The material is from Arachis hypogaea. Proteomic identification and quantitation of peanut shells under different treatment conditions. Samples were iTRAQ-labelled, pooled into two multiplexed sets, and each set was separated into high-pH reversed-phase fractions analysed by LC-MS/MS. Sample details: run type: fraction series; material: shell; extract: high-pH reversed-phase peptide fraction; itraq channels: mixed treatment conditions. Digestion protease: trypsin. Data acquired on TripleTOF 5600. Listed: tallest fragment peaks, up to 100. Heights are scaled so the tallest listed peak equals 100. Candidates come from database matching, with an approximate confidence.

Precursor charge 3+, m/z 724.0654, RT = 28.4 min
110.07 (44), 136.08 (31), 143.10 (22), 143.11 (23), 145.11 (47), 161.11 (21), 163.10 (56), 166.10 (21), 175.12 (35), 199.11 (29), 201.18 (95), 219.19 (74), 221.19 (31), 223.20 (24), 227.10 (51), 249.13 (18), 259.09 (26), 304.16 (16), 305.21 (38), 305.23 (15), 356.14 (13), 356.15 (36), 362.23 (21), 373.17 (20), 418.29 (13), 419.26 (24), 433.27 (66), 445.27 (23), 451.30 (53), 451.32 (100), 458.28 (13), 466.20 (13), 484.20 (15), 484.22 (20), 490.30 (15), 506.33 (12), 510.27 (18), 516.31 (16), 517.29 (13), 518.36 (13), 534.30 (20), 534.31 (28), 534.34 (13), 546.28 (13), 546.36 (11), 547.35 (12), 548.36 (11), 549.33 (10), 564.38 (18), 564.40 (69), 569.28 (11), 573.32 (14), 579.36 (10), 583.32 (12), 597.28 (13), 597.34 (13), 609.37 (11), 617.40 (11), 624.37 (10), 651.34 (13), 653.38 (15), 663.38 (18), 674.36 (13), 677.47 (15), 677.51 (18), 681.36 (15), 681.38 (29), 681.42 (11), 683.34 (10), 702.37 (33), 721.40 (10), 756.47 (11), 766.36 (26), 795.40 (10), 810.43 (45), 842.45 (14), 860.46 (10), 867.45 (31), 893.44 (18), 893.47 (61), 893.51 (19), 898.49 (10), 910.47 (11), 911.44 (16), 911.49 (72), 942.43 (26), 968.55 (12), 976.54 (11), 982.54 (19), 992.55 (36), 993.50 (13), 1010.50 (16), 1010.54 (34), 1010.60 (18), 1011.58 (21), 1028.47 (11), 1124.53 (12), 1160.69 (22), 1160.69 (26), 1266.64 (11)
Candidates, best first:
1. [iTRAQ8plex]-QTFETVPEEQLLK[iTRAQ8plex] | 99%
Chemical formula: C84[13C]14H160N22[15N]2O30
Calculated monoisotopic mass: 2169.2143 Da
Precursor mass error: -18.4 ppm
Intensity explained: 30%
Bonds covered: 8 of 12
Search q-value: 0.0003
Protein match: GRAM domain-containing protein (Ahy_A08g038490, A0A445BTK8)
Species: Arachis hypogaea
Measured neutral mass: 2169.174 Da
Order not shown by the fragments: P7-L11
Marked peaks: cleaved tag = 305.21, b1 = 433.27, y1 = 451.32, int. PEEQ = 484.20, a2 = 506.33, b2-H2O = 516.31, b2-NH3 = 517.29, b2 = 534.31, y2 = 564.40, a3 = 653.38, b3-H2O = 663.38, b3 = 681.38, b4 = 810.43, y12-H2O²⁺ = 860.46, b5-H2O = 893.47, b5 = 911.49, b6-H2O = 992.55, b6-NH3 = 993.50, b6 = 1010.54, y7 = 1160.69